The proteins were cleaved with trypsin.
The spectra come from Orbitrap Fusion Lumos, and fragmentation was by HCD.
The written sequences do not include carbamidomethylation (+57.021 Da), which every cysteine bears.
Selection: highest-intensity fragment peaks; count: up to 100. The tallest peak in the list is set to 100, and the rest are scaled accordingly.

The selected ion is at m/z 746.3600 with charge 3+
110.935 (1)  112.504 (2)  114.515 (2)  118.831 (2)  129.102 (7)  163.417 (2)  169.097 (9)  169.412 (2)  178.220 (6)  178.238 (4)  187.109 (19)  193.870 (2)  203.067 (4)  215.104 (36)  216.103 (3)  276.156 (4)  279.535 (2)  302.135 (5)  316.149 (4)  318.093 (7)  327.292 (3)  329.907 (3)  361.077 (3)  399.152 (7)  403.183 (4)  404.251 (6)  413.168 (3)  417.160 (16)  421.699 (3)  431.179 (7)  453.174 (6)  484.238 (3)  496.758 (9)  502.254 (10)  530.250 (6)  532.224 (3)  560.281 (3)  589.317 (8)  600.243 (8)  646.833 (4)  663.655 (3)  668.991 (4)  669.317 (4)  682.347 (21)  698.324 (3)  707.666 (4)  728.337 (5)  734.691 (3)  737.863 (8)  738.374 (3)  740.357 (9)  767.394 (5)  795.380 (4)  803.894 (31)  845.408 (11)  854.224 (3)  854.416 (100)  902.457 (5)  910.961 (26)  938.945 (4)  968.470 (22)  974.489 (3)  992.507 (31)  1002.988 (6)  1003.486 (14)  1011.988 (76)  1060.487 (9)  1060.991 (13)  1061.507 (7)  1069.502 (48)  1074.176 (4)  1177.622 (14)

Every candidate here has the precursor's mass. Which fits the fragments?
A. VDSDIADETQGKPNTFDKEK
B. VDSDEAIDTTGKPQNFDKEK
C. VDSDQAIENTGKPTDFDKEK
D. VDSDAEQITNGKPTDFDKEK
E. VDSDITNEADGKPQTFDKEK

Select E (VDSDITNEADGKPQTFDKEK).

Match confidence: 0.99
Annotated peaks:
276.156 → y2 +EK
404.251 → y3 +K
767.394 → y6 +TFD
992.507 → y8 +PQ
496.758 → y8^2
1177.622 → y10 +GK
589.317 → y10^2
646.833 → y11^2 +D
682.347 → y12^2 +A
803.894 → y14^2 +NE
854.416 → y15^2 +T
910.961 → y16^2 +I
968.470 → y17^2 +D
1011.988 → y18^2 +S
1069.502 → y19^2 +D
215.104 → b2 +VD
302.135 → b3 +S
417.160 → b4 +D
530.250 → b5 +I
129.102 → y1-H2O
502.254 → y4-NH3
974.489 → y8-H2O
737.863 → y13-H2O^2
795.380 → y14-NH3^2
845.408 → y15-H2O^2
1002.988 → y18-H2O^2
1060.487 → y19-H2O^2
1060.991 → y19-NH3^2
399.152 → b4-H2O
187.109 → a2
740.357 → prec-H2O^3
203.067 → DS internal
316.149 → SDI internal
318.093 → DSD internal
431.179 → DSDI internal